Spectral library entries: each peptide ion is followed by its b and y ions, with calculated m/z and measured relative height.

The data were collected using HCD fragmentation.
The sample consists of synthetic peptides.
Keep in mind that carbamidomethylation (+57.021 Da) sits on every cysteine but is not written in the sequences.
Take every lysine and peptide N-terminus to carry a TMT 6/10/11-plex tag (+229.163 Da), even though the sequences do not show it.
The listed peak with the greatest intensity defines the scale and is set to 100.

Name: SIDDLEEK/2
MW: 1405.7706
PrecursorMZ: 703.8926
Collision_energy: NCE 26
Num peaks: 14
317.202 22 b1
376.276 36 y1
430.286 18 b2
505.318 32 y2
545.313 78 b3
634.361 19 y3
660.340 100 b4
747.445 81 y4
773.424 13 b5
862.472 75 y5
902.467 30 b6
977.499 27 y6
1031.509 29 b7
1090.583 17 y7

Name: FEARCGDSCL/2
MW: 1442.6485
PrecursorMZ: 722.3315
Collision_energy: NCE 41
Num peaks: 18
132.102 6 y1
292.133 23 y2
377.239 34 b1
379.165 3 y3
447.229 3 b5 2+
475.739 4 b6 2+
506.281 55 b2
533.253 100 b7 2+
576.769 5 b8 2+
577.318 24 b3
656.784 5 b9 2+
711.244 4 y6
733.419 2 b4
867.345 3 y7
938.382 20 y8
950.472 1 b6
1065.499 4 b7
1067.424 5 y9

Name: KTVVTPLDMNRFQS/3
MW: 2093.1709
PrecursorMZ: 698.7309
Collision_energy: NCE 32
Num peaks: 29
106.050 1 y1
234.108 3 y2
294.218 10 b1 2+
344.742 25 b2 2+
394.276 89 b3 2+
443.810 81 b4 2+
494.334 100 b5 2+
537.278 2 y4
542.860 3 b6 2+
554.266 13 y9 2+
587.428 6 b1
599.402 10 b7 2+
604.790 3 y10 2+
651.321 5 y5
656.916 52 b8 2+
688.476 4 b2
722.436 6 b9 2+
779.457 4 b10 2+
782.361 35 y6
787.544 6 b3
886.613 10 b4
897.388 15 y7
987.660 10 b5
1010.472 8 y8
1107.525 39 y9
1208.573 14 y10
1307.641 7 y11
1406.710 2 y12
1507.757 2 y13

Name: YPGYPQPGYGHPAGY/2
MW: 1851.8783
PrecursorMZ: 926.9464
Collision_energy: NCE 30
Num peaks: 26
182.081 4 y1
239.103 7 y2
310.140 10 y3
393.234 100 b1
407.193 93 y4
490.286 3 b2
544.251 10 y5
547.308 12 b3
601.273 10 y6
710.371 75 b4
723.854 35 b11 2+
730.833 2 y14 2+
764.336 3 y7
772.380 6 b12 2+
807.424 2 b5
807.899 11 b13 2+
821.358 2 y8
836.409 6 b14 2+
918.410 29 y9
935.482 49 b6
1089.557 5 b8
1143.522 7 y11
1252.620 6 b9
1309.641 11 b10
1446.700 3 b11
1460.659 3 y14

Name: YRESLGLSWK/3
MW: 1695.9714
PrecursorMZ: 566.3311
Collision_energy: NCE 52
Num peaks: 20
275.171 22 b2 2+
325.197 1 y3 2+
339.692 10 b3 2+
376.276 100 y1
383.208 12 b4 2+
393.234 37 b1
439.750 3 b5 2+
468.261 14 b6 2+
524.803 4 b7 2+
549.335 7 b2
562.355 24 y2
568.319 2 b8 2+
649.387 19 y3
661.359 50 b9 2+
678.377 5 b3
762.471 2 y4
765.409 2 b4
819.493 4 y5
878.493 4 b5
935.515 11 b6

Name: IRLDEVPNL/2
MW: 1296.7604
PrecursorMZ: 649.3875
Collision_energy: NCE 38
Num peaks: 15
132.102 3 y1
246.145 25 y2
343.198 74 y3
364.237 91 b4 2+
428.758 100 b5 2+
442.266 2 y4
478.292 45 b6 2+
499.355 3 b2
526.819 34 b7 2+
583.840 39 b8 2+
612.439 1 b3
727.466 23 b4
856.509 57 b5
955.577 33 b6
1166.673 3 b8

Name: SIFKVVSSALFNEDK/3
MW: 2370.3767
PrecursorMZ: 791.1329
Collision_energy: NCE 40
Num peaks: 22
317.202 10 b1
376.276 100 y1
430.286 12 b2
467.810 27 b4 2+
491.303 19 y2
517.344 27 b5 2+
566.878 27 b6 2+
577.355 11 b3
610.394 15 b7 2+
620.345 16 y3
653.910 30 b8 2+
689.429 27 b9 2+
734.388 21 y4
745.971 16 b10 2+
876.527 10 b12 2+
881.457 20 y5
934.613 9 b4
994.541 12 y6
1033.681 11 b5
1065.578 7 y7
1239.642 12 y9
1338.710 9 y10

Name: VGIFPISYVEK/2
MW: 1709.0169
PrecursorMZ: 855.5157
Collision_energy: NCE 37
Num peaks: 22
329.239 42 b1
376.276 57 y1
386.260 68 b2
499.344 100 b3
505.318 35 y2
532.813 2 y7 2+
604.387 25 y3
606.347 2 y8 2+
646.413 80 b4
743.465 6 b5
767.450 18 y4
854.482 40 y5
856.549 15 b6
943.581 13 b7
967.566 9 y6
1064.619 89 y7
1106.645 7 b8
1205.713 7 b9
1211.687 32 y8
1324.771 3 y9
1334.756 8 b10
1381.793 21 y10

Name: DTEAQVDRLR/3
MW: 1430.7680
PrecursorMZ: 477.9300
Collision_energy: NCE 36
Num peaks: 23
175.119 53 y1
222.656 79 y3 2+
280.169 4 y4 2+
288.203 17 y2
329.703 6 y5 2+
345.197 19 b1
393.733 5 y6 2+
429.251 52 y7 2+
444.304 14 y3
446.245 38 b2
493.773 5 y8 2+
544.296 52 y9 2+
559.331 6 y4
572.793 28 b8 2+
575.287 100 b3
629.335 13 b9 2+
646.325 50 b4
658.399 4 y5
774.383 26 b5
786.458 2 y6
857.495 2 y7
873.452 3 b6
988.478 17 b7

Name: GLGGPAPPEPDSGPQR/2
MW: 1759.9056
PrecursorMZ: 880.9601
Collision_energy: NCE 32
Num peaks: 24
175.119 9 y1
287.192 10 b1
400.230 2 y3
400.276 19 b2
457.297 13 b3
514.319 27 b4
540.259 8 y10 2+
544.284 100 y5
611.371 6 b5
659.311 1 y6
682.409 78 b6
756.363 45 y7
779.461 4 b7
885.406 2 y8
982.459 10 y9
1005.557 38 b9
1079.512 56 y10
1150.549 3 y11
1217.636 39 b11
1247.601 14 y12
1304.623 11 y13
1361.644 20 y14
1474.729 4 y15
1586.801 4 b15

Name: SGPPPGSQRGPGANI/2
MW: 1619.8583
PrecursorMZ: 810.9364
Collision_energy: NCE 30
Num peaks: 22
246.145 7 y2
317.202 76 b1
374.224 100 b2
471.276 49 b3
527.275 3 y11 2+
528.278 24 y6
547.301 47 b9 2+
568.329 5 b4
575.802 38 y12 2+
624.328 53 y13 2+
652.839 22 y14 2+
684.379 10 y7
688.368 32 b13 2+
722.403 12 b6
745.389 69 b14 2+
899.469 6 y9
937.494 21 b8
1053.544 47 y11
1093.595 15 b9
1150.596 76 y12
1247.649 83 y13
1304.671 79 y14

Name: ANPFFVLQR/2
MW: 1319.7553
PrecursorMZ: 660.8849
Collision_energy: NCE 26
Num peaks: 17
175.119 80 y1
301.207 63 b1
303.178 8 y2
415.250 87 b2
416.262 15 y3
453.763 8 y7 2+
512.303 5 b3
515.330 6 y4
659.371 23 b4
662.398 12 y5
806.440 49 b5
809.467 4 y6
905.508 66 b6
906.520 100 y7
1018.592 42 b7
1020.562 56 y8
1146.651 35 b8

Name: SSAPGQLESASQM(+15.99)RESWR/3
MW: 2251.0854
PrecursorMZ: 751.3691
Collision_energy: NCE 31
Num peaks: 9
175.119 50 y1
317.202 25 b1
448.230 50 y3
475.271 100 b3
627.288 50 y10 2+
757.404 75 b6
889.418 25 y15 2+
999.531 50 b8
1039.494 25 b17 2+